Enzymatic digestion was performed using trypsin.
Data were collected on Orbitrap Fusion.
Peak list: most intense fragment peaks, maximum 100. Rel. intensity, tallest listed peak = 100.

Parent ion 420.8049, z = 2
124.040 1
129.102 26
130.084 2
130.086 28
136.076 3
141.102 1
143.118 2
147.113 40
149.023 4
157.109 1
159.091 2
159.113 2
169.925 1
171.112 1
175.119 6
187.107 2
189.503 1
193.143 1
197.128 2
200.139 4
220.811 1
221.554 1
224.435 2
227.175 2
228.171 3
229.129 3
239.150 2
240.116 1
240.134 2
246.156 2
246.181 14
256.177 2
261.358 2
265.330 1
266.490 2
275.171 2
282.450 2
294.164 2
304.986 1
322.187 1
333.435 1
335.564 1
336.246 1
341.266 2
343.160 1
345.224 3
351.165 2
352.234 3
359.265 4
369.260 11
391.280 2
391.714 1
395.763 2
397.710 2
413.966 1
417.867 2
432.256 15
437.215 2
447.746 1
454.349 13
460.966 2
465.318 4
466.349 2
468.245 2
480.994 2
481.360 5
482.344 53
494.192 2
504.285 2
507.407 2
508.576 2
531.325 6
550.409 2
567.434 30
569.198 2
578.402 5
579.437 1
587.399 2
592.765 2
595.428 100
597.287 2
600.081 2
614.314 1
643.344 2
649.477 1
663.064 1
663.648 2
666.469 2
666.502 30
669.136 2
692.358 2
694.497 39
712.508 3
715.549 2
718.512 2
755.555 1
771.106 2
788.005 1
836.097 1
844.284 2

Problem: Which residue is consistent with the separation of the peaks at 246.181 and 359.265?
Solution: Measured gap 113.084 versus residue mass 113.084: a match to leucine or isoleucine (L/I).

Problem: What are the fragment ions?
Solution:
y1: 147.113
y2: 246.181
y3: 359.265
b2: 256.177
b3: 369.260
b4: 482.344
b5: 595.428
b6: 694.497
y1-18: 129.102
y1-17: 130.086
y2-18: 228.171
b2-17: 239.150
b3-17: 352.234
b4-17: 465.318
b5-17: 578.402
a3: 341.266
a4: 454.349
a5: 567.434
a6: 666.502
int(II): 227.175

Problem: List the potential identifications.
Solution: RVIILVK - 0.99
Probably mixed in: QKVEEIVSVAR, charge 3, m/z 419.91; its peaks: y1 175.119, y2 246.156, y3 345.224, y4 432.256, y5 531.325, b5 614.314